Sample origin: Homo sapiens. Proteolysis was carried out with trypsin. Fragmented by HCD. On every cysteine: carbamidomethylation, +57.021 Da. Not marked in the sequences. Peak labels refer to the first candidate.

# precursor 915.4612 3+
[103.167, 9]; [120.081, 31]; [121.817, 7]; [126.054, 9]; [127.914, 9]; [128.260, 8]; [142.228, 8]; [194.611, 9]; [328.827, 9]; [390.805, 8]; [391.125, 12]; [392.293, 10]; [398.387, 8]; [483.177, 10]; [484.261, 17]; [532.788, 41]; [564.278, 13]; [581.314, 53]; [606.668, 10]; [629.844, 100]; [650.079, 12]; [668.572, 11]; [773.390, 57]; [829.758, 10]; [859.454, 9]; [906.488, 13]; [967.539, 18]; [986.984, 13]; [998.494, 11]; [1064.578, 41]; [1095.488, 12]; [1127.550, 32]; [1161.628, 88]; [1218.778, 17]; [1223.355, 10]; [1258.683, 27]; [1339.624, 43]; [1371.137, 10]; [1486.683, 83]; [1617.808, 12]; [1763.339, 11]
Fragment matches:
967.539,y8
484.261,y8(2+)
1064.578,y9 +P
532.788,y9(2+)
1161.628,y10 +P
581.314,y10(2+)
1258.683,y11 +P
629.844,y11(2+)
1617.808,y14 +PDF
773.390,b6
998.494,b8 +PQ
1127.550,b9 +E
564.278,b9(2+)
1339.624,b11 +PD
1486.683,b12 +F
120.081,imm(F)
Matches:
1) (+42.01)-VREAFQPQEPDFPPPPPDLEQLR, 90%
PTMs: acetylation on the N-terminus
Calculated monoisotopic mass: 2743.3606 Da
Share of listed intensity explained: 72%
Source protein: Vinculin (VCL, P18206)
Observed mass: 2743.362 Da